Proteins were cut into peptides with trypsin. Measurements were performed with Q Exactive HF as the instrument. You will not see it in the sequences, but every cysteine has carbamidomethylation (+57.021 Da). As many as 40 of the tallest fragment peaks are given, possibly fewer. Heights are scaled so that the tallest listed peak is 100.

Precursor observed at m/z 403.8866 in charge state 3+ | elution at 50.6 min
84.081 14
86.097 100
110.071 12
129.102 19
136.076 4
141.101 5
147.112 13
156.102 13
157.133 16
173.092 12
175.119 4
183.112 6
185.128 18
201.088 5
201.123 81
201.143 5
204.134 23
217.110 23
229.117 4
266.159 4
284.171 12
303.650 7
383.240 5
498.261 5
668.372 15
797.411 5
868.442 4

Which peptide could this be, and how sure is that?
DIIAEGLDVHK (0.99)

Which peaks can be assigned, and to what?
84.081 immonium K-NH3, 86.097 immonium L/I, 110.071 immonium H, 129.102 y1-H2O, 147.112 y1, 157.133 internal IA-CO, 173.092 internal AE-CO, 185.128 internal IA, 201.088 internal AE, 201.123 a2, 229.117 b2, 266.159 y2-H2O, 284.171 y2, 383.240 y3, 498.261 y4, 668.372 y6, 797.411 y7, 868.442 y8

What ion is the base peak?
At m/z 86.097: immonium L/I, corresponding to the immonium ion of leucine or isoleucine.

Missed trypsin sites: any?
Missed sites: 0.

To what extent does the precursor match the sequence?
Error in ppm: -1.8 (calculated m/z 403.8873).

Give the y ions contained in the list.
y1, y2, y3, y4, y6, y7 and y8.